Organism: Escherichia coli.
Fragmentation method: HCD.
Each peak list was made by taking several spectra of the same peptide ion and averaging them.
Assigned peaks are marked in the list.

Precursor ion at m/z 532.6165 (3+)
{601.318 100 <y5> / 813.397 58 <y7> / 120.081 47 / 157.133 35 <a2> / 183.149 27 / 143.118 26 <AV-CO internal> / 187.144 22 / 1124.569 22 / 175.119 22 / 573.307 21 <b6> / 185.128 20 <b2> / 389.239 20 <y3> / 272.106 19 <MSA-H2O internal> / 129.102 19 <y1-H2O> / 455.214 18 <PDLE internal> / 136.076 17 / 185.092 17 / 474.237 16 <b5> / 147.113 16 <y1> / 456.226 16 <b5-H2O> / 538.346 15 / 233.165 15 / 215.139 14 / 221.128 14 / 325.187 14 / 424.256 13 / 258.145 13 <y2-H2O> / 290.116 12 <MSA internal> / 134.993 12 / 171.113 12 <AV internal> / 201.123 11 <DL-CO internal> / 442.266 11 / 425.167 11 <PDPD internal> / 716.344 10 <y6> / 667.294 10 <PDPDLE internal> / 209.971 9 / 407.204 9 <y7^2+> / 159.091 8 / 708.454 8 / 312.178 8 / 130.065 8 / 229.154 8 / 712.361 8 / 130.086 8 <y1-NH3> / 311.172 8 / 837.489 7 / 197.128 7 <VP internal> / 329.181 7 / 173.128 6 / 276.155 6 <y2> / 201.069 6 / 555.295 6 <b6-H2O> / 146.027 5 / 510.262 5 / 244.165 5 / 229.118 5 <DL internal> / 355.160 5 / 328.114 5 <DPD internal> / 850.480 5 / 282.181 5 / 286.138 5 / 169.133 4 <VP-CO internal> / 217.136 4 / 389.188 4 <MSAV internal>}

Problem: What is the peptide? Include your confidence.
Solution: ALMSAVPIPDPDLEK
ID confidence: 99%

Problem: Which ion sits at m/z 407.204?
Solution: m/z 407.204 represents y7^2+, namely the last 7 residues (PDPDLEK), charge 2+.

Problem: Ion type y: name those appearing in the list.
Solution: y1, y2, y3, y5, y6 and y7.